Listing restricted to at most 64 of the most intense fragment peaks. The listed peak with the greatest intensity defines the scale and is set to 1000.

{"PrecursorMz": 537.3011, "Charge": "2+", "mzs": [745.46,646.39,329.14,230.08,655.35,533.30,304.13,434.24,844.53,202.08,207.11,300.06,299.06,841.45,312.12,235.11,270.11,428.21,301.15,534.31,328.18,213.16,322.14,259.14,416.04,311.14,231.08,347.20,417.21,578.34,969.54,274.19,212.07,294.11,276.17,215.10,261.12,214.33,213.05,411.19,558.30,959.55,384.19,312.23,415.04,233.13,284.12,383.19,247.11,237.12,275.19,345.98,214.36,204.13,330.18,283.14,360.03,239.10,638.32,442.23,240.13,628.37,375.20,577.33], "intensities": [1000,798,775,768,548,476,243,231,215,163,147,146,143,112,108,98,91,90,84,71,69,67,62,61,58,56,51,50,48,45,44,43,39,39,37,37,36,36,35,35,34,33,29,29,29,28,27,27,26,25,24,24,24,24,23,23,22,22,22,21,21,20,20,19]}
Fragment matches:
mz,ion
276.17,y2 +TR
347.20,y3 +A
434.24,y4 +S
533.30,y5 +V
646.39,y6 +I
745.46,y7 +V
844.53,y8 +V
959.55,y9 +D
230.08,b2 +ND
329.14,b3 +V
428.21,b4 +V
259.14,y2-NH3
330.18,y3-NH3
417.21,y4-NH3
628.37,y6-H2O
212.07,b2-H2O
213.05,b2-NH3
311.14,b3-H2O
312.12,b3-NH3
411.19,b4-NH3
202.08,a2
301.15,a3
213.16,internal VI
312.23,internal VVI
Plausible peptides:
1) NDVVIVSATR	99%
Formula: C45H80N14O16
Precursor mass error: -0.0 ppm
Matched intensity: 67%
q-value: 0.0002
Protein match: Acetyl-CoA acetyltransferase, mitochondrial (Acat1, P17764)
Protein positions: 37-46
Species: Rattus norvegicus
Measured neutral mass: 1072.588 Da
Cleavage: one end was not made by the enzyme
Residues whose order the peaks leave open: T9-R10

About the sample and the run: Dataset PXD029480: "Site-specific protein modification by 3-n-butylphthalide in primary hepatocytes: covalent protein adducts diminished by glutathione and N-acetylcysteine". Origin (species): Rattus norvegicus. Protein digestion was performed with trypsin. Acquisition was done on Q Exactive HF-X.